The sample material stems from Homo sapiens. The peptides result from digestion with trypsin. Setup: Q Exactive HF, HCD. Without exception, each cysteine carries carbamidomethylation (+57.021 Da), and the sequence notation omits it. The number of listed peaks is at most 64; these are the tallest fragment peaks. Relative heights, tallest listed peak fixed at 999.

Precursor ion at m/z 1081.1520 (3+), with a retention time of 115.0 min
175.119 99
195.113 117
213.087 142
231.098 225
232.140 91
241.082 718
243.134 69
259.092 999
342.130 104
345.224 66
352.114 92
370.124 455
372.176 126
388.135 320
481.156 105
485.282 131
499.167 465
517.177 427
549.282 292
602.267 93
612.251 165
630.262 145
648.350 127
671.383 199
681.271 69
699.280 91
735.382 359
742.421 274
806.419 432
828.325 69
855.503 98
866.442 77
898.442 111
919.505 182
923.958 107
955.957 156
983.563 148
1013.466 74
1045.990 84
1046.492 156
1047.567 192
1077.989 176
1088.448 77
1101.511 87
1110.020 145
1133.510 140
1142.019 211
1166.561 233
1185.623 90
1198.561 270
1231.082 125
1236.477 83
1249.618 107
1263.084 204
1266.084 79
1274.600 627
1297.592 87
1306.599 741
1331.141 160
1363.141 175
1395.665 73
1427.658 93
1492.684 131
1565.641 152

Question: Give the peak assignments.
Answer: y1 (175.119), y2 (232.140), y3 (345.224), y5 (549.282), y6 (648.350), y7 (735.382), y8 (806.419), y9 (919.505), y10 (1047.567), y12 (1249.618), y16^2 (898.442), y17^2 (955.957), y18^2 (1013.466), y19^2 (1077.989), y20^2 (1142.019), y21^2 (1198.561), y22^2 (1263.084), y23^2 (1306.599), y24^2 (1363.141), y25^2 (1427.658), b2 (259.092), b3 (388.135), b4 (517.177), b5 (630.262), y5-64 (485.282), y7-64 (671.383), y8-64 (742.421), y9-64 (855.503), y10-64 (983.563), y12-64 (1185.623), y16-64^2 (866.442), y17-64^2 (923.958), y19-64^2 (1045.990), y20-64^2 (1110.020), y20-17^2 (1133.510), y21-64^2 (1166.561), y22-64^2 (1231.082), y23-64^2 (1274.600), y23-18^2 (1297.592), y24-64^2 (1331.141), y25-64^2 (1395.665), b2-18 (241.082), b3-18 (370.124), b4-18 (499.167), b5-18 (612.251), b6-18 (699.280), b7-18 (828.325), a2 (231.098), a5 (602.267), internal EI (243.134), internal EEI (372.176), y19-64^2 iso1 (1046.492)

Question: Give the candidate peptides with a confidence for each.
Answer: EEEEISELQEDDRDQFSDQLASVGM[Oxidation]LGR [confident]

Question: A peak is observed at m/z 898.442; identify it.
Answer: Ion: y16^2. m/z: 898.442. Corresponds to the last 16 residues (RDQFSDQLASVGMLGR), charge 2+.

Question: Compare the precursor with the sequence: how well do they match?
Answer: Error in ppm: -0.7 (calculated m/z 1081.1528).

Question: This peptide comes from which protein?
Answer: Exportin-4 (XPO4, Q9C0E2), residues 459 to 486.

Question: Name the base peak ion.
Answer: m/z 259.092: b2, the first 2 residues (EE), charge 1+.